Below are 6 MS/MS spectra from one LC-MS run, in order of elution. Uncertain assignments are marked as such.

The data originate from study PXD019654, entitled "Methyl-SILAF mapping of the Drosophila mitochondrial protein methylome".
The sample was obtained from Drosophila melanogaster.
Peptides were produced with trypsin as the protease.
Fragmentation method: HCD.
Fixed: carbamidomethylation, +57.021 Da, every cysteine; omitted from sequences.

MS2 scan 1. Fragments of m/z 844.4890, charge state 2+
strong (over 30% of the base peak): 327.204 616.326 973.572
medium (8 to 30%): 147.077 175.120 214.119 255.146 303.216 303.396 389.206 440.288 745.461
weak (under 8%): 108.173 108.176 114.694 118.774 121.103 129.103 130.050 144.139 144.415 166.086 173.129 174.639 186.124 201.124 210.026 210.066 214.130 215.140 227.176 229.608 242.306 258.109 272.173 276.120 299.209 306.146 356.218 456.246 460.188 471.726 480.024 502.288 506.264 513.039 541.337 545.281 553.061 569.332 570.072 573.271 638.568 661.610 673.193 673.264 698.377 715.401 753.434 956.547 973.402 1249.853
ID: no confident match

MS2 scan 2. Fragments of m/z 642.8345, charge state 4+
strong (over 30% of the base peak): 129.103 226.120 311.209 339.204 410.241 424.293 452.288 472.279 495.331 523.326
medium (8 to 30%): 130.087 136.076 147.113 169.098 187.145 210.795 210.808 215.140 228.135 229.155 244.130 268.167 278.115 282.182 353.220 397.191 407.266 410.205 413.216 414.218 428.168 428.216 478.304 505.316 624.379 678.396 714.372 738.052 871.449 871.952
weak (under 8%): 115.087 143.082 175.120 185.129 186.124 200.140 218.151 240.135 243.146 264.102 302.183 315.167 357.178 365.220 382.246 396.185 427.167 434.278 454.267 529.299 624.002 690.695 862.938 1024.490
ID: (ac)-ADKAAAEKPAGRPMRYPYTFSAK [high, 90%]
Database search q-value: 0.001 | Residues whose order the peaks leave open: A1-K3, A6-E7, P9-S21
Fragment matches: 147.113 = y1; 218.151 = y2; 871.449 = y15²⁺; 624.002 = y16³⁺; 690.695 = y18³⁺; 714.372 = y19³⁺; 738.052 = y20³⁺; 357.178 = b3; 428.216 = b4; 414.218 = b8²⁺; 129.103 = y1-H2O; 130.087 = y1-NH3; 200.140 = y2-H2O; 862.938 = y15-NH3²⁺; 410.205 = b4-H2O; 136.076 = Y immonium; 871.952 = y15²⁺ M+1

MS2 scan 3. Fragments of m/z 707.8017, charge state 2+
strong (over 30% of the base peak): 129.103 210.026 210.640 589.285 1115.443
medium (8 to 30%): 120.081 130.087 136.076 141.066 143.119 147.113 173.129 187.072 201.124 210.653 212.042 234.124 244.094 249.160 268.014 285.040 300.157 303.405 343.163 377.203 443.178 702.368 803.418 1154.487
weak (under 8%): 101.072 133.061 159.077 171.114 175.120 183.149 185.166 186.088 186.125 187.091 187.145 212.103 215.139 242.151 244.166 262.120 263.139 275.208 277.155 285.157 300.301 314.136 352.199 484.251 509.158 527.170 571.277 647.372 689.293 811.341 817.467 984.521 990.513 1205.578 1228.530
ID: unassigned

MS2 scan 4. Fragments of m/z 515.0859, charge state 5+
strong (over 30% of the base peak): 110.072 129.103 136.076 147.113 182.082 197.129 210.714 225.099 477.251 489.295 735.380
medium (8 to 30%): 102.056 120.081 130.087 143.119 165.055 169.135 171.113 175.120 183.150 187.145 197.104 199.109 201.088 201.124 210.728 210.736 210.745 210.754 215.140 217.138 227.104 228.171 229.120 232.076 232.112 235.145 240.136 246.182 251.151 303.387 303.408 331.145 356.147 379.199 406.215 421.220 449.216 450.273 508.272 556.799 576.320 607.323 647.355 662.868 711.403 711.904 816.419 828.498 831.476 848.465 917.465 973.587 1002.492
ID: no peptide assigned
A peptide near this m/z would explain some peaks: ELSHPIAREPPIVKPEEAVACVK, charge 5, m/z 514.68; its peaks: 147.113 = y1; 246.182 = y2; 406.215 = y3; 477.251 = y4; 576.320 = y5; 647.355 = y6; 1002.492 = y9

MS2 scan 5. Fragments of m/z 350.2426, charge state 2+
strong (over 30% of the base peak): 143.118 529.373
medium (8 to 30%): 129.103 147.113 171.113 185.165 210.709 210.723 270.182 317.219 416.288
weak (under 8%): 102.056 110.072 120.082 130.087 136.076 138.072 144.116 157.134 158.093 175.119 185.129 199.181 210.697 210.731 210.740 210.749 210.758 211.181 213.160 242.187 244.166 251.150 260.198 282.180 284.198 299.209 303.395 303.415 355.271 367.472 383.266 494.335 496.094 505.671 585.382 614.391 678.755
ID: GILVGLK [high, 85%]
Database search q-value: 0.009 | Residues whose order the peaks leave open: G1-I2
Fragment matches: 147.113 = y1; 260.198 = y2; 317.219 = y3; 416.288 = y4; 529.373 = y5; 171.113 = b2; 284.198 = b3; 383.266 = b4; 129.103 = y1-H2O; 130.087 = y1-NH3; 242.187 = y2-H2O; 299.209 = y3-H2O; 143.118 = a2; 355.271 = a4; 185.165 = internal LV-CO; 213.160 = internal LV; 270.182 = internal LVG

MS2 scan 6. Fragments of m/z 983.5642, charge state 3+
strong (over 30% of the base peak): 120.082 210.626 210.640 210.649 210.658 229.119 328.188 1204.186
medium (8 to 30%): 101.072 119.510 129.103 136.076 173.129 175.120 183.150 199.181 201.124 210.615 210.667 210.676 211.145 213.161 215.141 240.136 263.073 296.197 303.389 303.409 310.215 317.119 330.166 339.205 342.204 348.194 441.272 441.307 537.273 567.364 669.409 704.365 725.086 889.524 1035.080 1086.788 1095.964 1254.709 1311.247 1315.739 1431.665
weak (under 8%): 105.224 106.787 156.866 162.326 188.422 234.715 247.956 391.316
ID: VEVITPAAVYQPPPPRPIIEVDVVPPR [high, 90%]
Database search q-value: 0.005 | Residues whose order the peaks leave open: V1-E2, P6-V9, Y10-Q11, P12-D22, V23-P26
Fragment matches: 175.120 = y1; 567.364 = y5; 889.524 = y16²⁺; 1035.080 = y18²⁺; 1204.186 = y22²⁺; 1254.709 = y23²⁺; 1311.247 = y24²⁺; 229.119 = b2; 328.188 = b3; 441.272 = b4; 201.124 = a2; 240.136 = internal PAA; 296.197 = internal VVP; 339.205 = internal PAAV; 342.204 = internal EVI; 101.072 = Q immonium; 136.076 = Y immonium